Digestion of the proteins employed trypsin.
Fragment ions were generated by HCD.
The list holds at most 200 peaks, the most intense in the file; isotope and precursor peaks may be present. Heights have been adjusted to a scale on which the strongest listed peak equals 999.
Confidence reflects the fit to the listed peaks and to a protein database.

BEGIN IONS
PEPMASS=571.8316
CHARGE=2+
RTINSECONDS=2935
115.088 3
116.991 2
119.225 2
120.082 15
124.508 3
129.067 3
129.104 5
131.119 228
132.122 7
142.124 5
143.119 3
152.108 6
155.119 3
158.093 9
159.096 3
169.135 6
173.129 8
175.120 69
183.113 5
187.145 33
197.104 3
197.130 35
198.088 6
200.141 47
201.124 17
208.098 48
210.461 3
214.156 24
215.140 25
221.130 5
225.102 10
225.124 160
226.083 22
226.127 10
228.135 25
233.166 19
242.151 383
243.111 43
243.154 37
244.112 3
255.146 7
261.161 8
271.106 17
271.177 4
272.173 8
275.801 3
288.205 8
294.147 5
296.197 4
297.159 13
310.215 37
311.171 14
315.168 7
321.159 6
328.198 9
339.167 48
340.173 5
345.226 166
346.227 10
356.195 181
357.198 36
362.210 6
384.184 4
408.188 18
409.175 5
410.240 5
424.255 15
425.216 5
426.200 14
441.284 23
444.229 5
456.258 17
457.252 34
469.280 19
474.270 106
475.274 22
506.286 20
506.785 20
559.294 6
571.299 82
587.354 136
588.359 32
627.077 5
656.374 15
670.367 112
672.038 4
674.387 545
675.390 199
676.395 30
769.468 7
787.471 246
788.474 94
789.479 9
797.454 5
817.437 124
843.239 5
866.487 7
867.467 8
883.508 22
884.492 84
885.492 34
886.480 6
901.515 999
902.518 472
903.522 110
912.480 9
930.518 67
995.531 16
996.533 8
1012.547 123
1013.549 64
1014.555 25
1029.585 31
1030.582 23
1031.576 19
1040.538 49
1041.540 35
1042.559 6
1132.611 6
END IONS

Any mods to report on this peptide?
No, none.

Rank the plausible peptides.
1. LQNLSLEGLR: almost certain, 99%

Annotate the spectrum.
y1-NH3 at 158.09; y1-NH3 M+1 at 159.10; internal-LS-CO at 173.13; y1 at 175.12; internal-LS-H2O at 183.11; internal-NL-CO at 200.14; internal-LS at 201.12; a2 at 214.16; b2-NH3 at 225.12; b2-NH3 M+1 at 226.13; internal-NL at 228.14; b2 at 242.15; internal-QN at 243.11; b2 M+1 at 243.15; internal-QN M+1 at 244.11; y2-NH3 at 271.18; y2 at 288.21; internal-NLS-H2O at 297.16; internal-NLS at 315.17; a3 at 328.20; b3-NH3 at 339.17; b3-NH3 M+1 at 340.17; y3 at 345.23; y3 M+1 at 346.23; b3 at 356.20; b3 M+1 at 357.20; a4 at 441.28; y4-H2O at 456.26; b4 at 469.28; y4 at 474.27; y4 M+1 at 475.27; y9-H2O²⁺ at 506.29; y9-H2O²⁺ M+1 at 506.79; y5 at 587.35; y5 M+1 at 588.36; y6-H2O at 656.37; y6 at 674.39; y6 M+1 at 675.39; y6 M+2 at 676.40; y7-H2O at 769.47; y7 at 787.47; y7 M+1 at 788.47; y7 M+2 at 789.48; y8-H2O at 883.51; y8-NH3 at 884.49; y8-NH3 M+1 at 885.49; y8 at 901.52; y8 M+1 at 902.52; y8 M+2 at 903.52; y9-NH3 at 1012.55; y9-NH3 M+1 at 1013.55; y9-NH3 M+2 at 1014.56

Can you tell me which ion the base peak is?
For m/z 901.515, the assignment is y8: the last 8 residues (NLSLEGLR), charge 1+.

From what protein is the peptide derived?
S-phase kinase-associated protein 2 (SKP2, Q13309), residues 208 to 217.

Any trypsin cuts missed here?
None were missed.

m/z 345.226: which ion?
That peak, m/z 345.226, is y3: the last 3 residues (GLR), charge 1+.